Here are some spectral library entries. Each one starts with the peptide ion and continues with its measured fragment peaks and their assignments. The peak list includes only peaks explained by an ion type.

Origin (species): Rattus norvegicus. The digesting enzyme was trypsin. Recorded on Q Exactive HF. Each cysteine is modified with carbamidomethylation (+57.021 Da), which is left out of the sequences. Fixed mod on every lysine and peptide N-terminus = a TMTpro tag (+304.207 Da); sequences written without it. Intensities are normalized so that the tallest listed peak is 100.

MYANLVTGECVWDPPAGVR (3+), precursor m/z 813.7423
136.076 1 Imm-Y
159.076 2 int TG
159.092 3 Imm-W
175.119 4 y1
186.087 1 int AN
187.071 1 int GE
201.123 2 int VT
232.111 3 int CV-CO
260.106 1 int CV
288.119 3 int TGE
305.214 1 tag ion
331.209 2 y3
347.102 2 int GEC
402.246 1 y4
422.240 1 int PPAGV
436.255 5 b1
448.150 1 int TGEC
499.299 7 y5
579.324 5 y6-NH3
596.351 100 y6
599.318 8 b2
670.355 11 b3
711.378 4 y7
756.404 2 a4
784.398 47 b4
869.488 5 a5
897.481 35 b5
968.557 1 a6
979.524 1 b6-NH3
996.550 16 b6
1097.599 8 b7
1136.608 2 b8-H2O
1156.557 3 y10
1283.664 3 b9
1342.621 2 y12
Assignment confidence: confident, 99%

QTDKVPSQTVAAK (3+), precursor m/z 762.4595
305.214 8 tag ion
433.274 8 b1
451.320 18 y1
522.357 19 y2
534.320 2 b2
593.394 29 y3
649.347 16 b3
692.463 13 y4
793.510 13 y5
921.569 3 y6
1008.601 4 y7
1053.655 3 a4
1081.649 31 b4
1087.638 5 y8-H2O
1105.653 49 y8
1152.723 21 a5
1180.718 61 b5
1204.730 4 y9
1364.804 7 b7
1464.867 5 a8
1474.851 3 b8-H2O
1492.861 13 b8
1565.916 3 a9
1575.898 7 b9-H2O
1593.910 18 b9
1637.024 9 y10
1664.983 3 a10
1674.966 5 b10-H2O
1692.976 13 b10
1764.015 13 b11
1835.051 7 b12
1853.098 6 y12
2285.364 100 p
Assignment confidence: confident, 99%

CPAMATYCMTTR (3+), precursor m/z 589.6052
136.076 21 Imm-Y
145.097 2 int AT-CO
158.092 3 y1-NH3
173.092 2 int AT
175.119 12 y1
259.140 3 y2-NH3
276.167 4 y2
292.078 2 int CM
305.214 6 tag ion
324.101 4 int YC
360.188 3 y3-NH3
377.214 6 y3
393.126 3 int CMT
425.148 2 int TYC
437.250 7 a1
465.245 100 b1
491.228 2 y4-NH3
508.254 14 y4
562.298 14 b2
605.340 13 a3
633.335 76 b3
651.259 4 y5-NH3
668.285 36 y5
736.381 4 a4
764.375 15 b4
831.348 26 y6
835.413 5 b5
914.386 2 y7-H2O
918.449 5 b6-H2O
932.396 26 y7
936.461 2 b6
985.422 9 y8-H2O
1003.433 27 y8
1116.462 7 y9-H2O
1134.474 15 y9
Assignment confidence: confident, 99%